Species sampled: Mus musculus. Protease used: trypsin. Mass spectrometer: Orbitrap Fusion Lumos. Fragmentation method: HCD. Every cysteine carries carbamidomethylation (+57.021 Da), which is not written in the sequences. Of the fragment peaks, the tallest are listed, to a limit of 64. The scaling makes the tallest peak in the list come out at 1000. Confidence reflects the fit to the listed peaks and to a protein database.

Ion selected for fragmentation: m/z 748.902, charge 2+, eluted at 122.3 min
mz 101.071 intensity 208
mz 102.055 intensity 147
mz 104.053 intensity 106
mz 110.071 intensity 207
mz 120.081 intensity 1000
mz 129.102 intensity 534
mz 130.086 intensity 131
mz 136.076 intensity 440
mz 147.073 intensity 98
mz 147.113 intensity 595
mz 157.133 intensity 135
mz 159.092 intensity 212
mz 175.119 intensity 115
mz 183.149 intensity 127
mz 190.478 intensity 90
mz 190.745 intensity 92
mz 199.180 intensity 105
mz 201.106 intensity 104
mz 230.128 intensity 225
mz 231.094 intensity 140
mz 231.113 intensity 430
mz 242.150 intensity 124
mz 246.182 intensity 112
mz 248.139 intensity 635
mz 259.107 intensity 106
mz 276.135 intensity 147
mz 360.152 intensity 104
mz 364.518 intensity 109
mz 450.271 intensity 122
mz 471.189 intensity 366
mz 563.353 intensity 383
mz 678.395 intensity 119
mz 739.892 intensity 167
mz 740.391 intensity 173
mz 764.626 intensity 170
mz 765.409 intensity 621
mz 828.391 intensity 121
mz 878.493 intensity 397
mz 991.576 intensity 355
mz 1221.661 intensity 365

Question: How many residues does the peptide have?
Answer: 13 residues long.

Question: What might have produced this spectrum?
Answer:
  QFTELLSDIGFVK [firm, 99%]

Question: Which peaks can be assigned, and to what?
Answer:
- imm. F, 120.081
- a2, 248.139
- y7, 765.409
- y1, 147.113
- y1-H2O, 129.102
- y8, 878.493
- y5, 563.353
- y11, 1221.661
- y9, 991.576
- a1, 101.071
- p-NH3^2, 740.391
- p-H2O^2, 739.892
- imm. E, 102.055
- b2, 276.135
- y1-NH3, 130.086
- y4, 450.271
- y6, 678.395
- y2, 246.182
- b2-NH3, 259.107
- b3-NH3, 360.152

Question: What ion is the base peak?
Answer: m/z 120.081, ion imm. F, the immonium ion of phenylalanine.